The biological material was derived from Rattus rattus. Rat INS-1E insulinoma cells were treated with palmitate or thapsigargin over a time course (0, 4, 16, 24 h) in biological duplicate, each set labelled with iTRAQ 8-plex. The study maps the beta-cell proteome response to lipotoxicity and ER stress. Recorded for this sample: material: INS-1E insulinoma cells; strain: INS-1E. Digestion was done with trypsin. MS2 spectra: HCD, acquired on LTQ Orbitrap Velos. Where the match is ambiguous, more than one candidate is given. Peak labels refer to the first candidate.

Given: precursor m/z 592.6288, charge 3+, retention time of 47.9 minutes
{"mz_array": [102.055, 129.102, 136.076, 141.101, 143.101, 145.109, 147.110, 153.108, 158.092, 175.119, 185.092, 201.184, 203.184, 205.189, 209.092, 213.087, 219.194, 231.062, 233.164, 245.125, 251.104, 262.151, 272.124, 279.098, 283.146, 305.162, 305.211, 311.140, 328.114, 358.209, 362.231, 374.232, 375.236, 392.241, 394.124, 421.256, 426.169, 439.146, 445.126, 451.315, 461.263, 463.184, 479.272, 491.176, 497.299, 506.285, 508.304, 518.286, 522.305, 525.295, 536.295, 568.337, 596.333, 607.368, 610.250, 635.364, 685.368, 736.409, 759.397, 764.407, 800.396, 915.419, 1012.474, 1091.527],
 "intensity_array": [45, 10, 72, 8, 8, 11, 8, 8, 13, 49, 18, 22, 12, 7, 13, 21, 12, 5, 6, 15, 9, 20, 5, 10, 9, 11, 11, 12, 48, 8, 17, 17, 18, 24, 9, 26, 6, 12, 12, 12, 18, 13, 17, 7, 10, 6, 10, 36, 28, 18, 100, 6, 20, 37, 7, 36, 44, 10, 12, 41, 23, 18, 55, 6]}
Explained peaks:
  175.119 y1+
  262.151 y2+
  375.236 y3+
  522.305 y4+
  685.368 y5+
  800.396 y6+
  915.419 y7+
  1012.474 y8+
  392.241 b1+
  479.272 b2+
  536.295 b3+
  635.364 b4+
  764.407 b5+
  1091.527 b8+
  158.092 y1-NH3+
  245.125 y2-NH3+
  358.209 y3-NH3+
  461.263 b2-H2O+
  518.286 b3-H2O+
  508.304 a3+
  607.368 a4+
  736.409 a5+
  185.092 PD-CO internal
  213.087 PD internal
  231.062 DD internal
  251.104 DY-CO internal
  279.098 DY internal
  283.146 YF-CO internal
  311.140 YF internal
  328.114 PDD internal
  394.124 DDY internal
  426.169 DYF internal
  491.176 PDDY internal
  102.055 immonium E
  136.076 immonium Y
  305.211 intact tag
Peptide: [+304.2054]-SSGVEPDDYFLSR (prob. 99%)
Monoisotopic mass: 1774.8680 Da
Bond coverage: 12 of 12
Residues whose order the peaks leave open: none